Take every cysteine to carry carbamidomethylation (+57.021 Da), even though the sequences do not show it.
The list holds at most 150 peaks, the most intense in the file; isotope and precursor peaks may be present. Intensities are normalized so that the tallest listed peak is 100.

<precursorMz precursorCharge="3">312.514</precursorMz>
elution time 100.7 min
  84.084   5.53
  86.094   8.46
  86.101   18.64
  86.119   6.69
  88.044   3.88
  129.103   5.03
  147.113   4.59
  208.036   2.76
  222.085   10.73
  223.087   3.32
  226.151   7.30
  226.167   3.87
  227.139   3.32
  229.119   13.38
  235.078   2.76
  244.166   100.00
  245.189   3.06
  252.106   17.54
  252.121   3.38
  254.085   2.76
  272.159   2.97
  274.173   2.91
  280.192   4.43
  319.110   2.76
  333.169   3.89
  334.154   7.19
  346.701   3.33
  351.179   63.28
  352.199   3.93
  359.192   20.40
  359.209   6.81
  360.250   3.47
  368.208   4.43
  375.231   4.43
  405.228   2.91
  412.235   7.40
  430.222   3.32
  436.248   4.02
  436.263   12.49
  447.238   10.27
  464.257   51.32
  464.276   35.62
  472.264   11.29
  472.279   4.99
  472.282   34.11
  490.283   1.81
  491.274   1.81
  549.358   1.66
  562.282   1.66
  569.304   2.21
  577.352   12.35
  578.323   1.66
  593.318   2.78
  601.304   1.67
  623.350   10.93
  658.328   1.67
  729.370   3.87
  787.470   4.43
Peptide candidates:
- NHVILDPK, probability 99%
Formula: C42H70N12O12
Share of listed intensity explained: 56%
Bonds covered: 6 of 7
Order taken from the database: N1-H2
Fragment assignments: 86.094 is imm L/I | 129.103 is y1-H2O | 147.113 is y1 | 227.139 is y2-NH3 | 229.119 is internal LD | 235.078 is b2-NH3 | 244.166 is y2 | 252.106 is b2 | 333.169 is b3-H2O | 334.154 is b3-NH3 | 351.179 is b3 | 359.192 is y3 | 447.238 is b4-NH3 | 464.257 is b4 | 472.279 is y4 | 577.352 is b5

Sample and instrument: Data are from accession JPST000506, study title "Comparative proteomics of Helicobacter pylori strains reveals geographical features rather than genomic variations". The sample: organism: Helicobacter pylori. The proteins had been digested by trypsin.